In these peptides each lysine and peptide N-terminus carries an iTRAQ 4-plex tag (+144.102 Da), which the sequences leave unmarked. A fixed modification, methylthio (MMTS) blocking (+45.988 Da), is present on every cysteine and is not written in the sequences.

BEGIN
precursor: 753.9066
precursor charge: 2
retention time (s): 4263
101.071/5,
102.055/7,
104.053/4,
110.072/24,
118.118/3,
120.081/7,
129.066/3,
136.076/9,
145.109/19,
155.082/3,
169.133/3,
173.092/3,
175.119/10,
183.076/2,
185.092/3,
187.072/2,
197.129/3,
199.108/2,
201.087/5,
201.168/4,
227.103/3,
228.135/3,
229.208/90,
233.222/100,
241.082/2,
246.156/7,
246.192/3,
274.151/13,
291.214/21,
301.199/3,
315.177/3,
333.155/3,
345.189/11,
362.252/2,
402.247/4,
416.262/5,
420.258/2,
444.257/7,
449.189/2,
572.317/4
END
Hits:
#1 EAVQLMAEAEK (99%)
Mass error: -1.1 ppm; Cleavages seen: 6 of 10; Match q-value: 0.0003; Taxon: Mus musculus
Peaks accounted for: y1 (291.214), y2 (420.258), b1 (274.151), b2 (345.189), b3 (444.257), b4 (572.317), y2-H2O (402.247), a1 (246.156), a3 (416.262), imm Q (101.071), imm E (102.055), imm M (104.053), intact tag (145.109)

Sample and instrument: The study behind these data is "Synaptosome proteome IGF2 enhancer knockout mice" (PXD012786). Organism(s): Mus musculus. An enhancer in the IGF2 locus found hypomethylated in neurons of people with major psychosis was deleted in mice to test its role in dopamine function. Striatal synaptosomes from wild-type and Igf2 enhancer knockout mice (two pools of three mice per genotype) were compared by iTRAQ 4-plex quantitative proteomics. Conditions of this sample: strain: 129S1 background; material: striatal synaptosomes; itraq channels: wild type and Igf2 enhancer knockout striatum pools. Proteins were proteolysed with trypsin. Data were collected on Q Exactive.